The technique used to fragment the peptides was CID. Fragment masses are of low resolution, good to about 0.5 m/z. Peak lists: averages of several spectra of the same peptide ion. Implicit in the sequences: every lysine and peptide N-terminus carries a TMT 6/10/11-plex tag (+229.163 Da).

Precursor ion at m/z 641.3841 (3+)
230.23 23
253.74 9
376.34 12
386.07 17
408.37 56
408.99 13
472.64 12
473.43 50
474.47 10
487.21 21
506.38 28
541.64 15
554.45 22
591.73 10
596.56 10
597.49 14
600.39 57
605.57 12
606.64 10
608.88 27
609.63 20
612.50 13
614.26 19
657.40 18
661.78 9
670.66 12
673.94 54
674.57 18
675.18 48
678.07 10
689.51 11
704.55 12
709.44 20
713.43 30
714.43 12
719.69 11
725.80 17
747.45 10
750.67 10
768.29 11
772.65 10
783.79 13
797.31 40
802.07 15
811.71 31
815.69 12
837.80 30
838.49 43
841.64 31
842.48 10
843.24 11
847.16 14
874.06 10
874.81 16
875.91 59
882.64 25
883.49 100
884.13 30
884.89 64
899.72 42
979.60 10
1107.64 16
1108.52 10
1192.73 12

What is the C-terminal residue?
It is lysine (K).

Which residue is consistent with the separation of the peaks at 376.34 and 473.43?
That is a gap of 97.09, so it matches proline (P) (residue mass 97.05).

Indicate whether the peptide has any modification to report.
No, none.

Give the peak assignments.
376.34 y1, 473.43 y2, 815.69 y4, 408.37 y4++, 605.57 y7++, 661.78 y8++, 768.29 y10++, 811.71 y11++, 487.21 b3, 600.39 b4, 713.43 b5, 841.64 b6, 1107.64 b8, 554.45 b8++, 725.80 b10++, 612.50 y3-NH3, 541.64 y6++ or y11+++, 474.47 y2 iso1, 714.43 b5 iso1, 842.48 b6 iso1, 1108.52 b8 iso1

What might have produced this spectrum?
ASVLIQHEWRPK
Certainty: confident, 99%